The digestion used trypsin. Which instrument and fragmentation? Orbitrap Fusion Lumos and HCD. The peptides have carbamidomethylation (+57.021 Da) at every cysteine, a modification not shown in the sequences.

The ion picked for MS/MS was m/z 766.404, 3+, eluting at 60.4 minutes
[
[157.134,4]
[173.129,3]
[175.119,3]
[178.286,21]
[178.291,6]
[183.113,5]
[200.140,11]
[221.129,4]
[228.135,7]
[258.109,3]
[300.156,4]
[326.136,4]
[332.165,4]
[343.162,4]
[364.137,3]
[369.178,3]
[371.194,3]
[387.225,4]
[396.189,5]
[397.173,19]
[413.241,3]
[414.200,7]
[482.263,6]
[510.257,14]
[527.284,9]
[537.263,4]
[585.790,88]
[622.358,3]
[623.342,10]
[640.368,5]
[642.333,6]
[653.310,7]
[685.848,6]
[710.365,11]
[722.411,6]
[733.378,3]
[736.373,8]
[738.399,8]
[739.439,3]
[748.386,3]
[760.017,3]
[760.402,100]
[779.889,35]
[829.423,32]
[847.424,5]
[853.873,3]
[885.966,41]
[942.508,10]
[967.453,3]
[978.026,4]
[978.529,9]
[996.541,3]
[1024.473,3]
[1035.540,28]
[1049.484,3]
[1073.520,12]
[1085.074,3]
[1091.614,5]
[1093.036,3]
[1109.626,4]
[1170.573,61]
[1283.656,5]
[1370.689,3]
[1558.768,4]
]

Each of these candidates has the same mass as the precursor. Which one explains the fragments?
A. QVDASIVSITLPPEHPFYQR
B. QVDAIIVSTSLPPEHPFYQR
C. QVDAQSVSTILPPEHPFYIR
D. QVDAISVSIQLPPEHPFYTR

(B)
The b and y ions that match come to 16 for A, 26 for B, 8 for C and 10 for D.

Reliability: 0.99
Fragment ions:
- p-H2O+++, 760.402
- y9++, 585.790
- y9, 1170.573
- y15++, 885.966
- y13++, 779.889
- y14++, 829.423
- y18++, 1035.540
- b4-NH3, 397.173
- b5-NH3, 510.257
- y8, 1073.520
- a2, 200.140
- y5, 710.365
- y16++, 942.508
- b6-NH3, 623.342
- b5, 527.284
- y12++, 736.373
- b2, 228.135
- b4, 414.200
- y11++, 685.848
- y10++, 642.333
- b7-NH3, 722.411
- b4-H2O, 396.189
- y6, 847.424
- b6, 640.368
- y10, 1283.656
- b11-H2O, 1109.626
- b3-NH3, 326.136
- y8++, 537.263
- int(DAI), 300.156
- y17++, 978.026
- y13, 1558.768
- b3, 343.162
- b10-H2O, 996.541
- int(DAII), 413.241
- y19++, 1085.074
- b6-H2O, 622.358
- y11, 1370.689
- y1, 175.119
- b7, 739.439